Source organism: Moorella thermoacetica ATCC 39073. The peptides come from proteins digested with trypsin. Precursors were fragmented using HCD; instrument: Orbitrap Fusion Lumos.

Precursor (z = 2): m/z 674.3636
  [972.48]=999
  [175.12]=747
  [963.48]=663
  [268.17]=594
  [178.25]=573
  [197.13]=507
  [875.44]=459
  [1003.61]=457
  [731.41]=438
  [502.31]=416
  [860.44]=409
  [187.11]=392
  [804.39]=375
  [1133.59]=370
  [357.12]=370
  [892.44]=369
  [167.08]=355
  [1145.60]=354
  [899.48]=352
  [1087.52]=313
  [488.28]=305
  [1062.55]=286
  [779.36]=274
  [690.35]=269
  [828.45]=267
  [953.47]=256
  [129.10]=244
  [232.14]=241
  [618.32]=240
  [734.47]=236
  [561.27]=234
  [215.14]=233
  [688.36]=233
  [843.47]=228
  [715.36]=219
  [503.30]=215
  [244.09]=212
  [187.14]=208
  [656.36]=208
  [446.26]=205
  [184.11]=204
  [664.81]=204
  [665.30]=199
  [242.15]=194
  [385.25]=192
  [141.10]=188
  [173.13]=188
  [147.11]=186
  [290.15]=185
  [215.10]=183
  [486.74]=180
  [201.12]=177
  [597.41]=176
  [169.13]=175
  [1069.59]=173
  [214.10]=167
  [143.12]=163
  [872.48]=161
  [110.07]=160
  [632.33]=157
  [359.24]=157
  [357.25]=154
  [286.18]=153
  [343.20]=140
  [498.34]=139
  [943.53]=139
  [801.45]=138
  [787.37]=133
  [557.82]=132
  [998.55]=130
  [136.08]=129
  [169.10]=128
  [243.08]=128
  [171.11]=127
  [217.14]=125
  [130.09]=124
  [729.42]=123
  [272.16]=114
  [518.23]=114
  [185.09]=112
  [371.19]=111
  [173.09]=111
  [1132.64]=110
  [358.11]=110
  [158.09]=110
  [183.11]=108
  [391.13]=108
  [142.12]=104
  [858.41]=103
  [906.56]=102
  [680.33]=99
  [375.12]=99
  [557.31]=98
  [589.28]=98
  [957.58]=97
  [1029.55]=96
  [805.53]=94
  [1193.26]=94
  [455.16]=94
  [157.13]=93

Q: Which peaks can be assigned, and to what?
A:
y1 147.11
y4 446.26
y6 632.33
y7 779.36
y8 892.44
y9 963.48
y10 1062.55
y11 1133.59
b2 215.14
b3 286.18
b4 385.25
y1-H2O 129.10
y1-NH3 130.09
y7-CH4SO 715.36
y8-CH4SO 828.45
y9-CH4SO 899.48
y10-CH4SO 998.55
y11-CH4SO 1069.59
b2-H2O 197.13
b3-H2O 268.17
a2 187.14
a4 357.25

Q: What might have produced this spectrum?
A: ITAVAIM[+15.9949]ADAVEK (0.99)

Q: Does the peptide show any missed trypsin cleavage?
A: No, none.

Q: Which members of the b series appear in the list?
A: b2, b3 and b4.

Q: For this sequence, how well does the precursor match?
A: Calculation gives m/z 674.3631, hence an error of +0.8 ppm.